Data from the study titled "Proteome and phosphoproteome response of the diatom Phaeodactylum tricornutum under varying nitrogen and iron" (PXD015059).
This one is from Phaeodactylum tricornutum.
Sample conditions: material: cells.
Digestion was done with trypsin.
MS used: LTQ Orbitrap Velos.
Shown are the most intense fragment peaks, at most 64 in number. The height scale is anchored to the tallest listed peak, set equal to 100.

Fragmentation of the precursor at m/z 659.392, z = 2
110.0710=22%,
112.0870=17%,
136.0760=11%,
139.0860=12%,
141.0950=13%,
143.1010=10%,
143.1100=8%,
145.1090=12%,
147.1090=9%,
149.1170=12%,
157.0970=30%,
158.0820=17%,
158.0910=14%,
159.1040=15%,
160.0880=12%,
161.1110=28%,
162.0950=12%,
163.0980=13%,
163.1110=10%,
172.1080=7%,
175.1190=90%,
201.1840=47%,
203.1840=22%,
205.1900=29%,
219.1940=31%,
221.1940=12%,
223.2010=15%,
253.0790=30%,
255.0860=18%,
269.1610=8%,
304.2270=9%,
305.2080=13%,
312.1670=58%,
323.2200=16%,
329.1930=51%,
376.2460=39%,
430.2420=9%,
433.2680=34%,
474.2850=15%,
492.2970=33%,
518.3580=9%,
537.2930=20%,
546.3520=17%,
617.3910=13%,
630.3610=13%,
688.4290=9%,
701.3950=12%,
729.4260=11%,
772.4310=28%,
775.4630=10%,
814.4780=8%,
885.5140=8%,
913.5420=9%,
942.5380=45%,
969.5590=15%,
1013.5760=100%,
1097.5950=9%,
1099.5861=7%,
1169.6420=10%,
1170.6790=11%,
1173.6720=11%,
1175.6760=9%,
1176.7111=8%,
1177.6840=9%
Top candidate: (+304.21)-AGIAASLTPGR [99%]
PTMs: an iTRAQ 8-plex tag on the N-terminus; Chemical formula: C50[13C]7H100N17[15N]O17; Calculated mass: 1316.7719 Da; Bonds covered: 9 of 10; Residues whose order the peaks leave open: P9-G10
Fragment assignments:
  112.0870 R-NH3 immonium
  158.0910 y(1)-NH3
  175.1190 y(1)
  312.1670 y(3)-NH3
  329.1930 y(3)
  376.2460 b(1)
  430.2420 y(4)
  433.2680 b(2)
  518.3580 a(3)
  546.3520 b(3)
  617.3910 b(4)
  630.3610 y(6)
  688.4290 b(5)
  701.3950 y(7)
  772.4310 y(8)
  775.4630 b(6)
  885.5140 y(9)
  942.5380 y(10)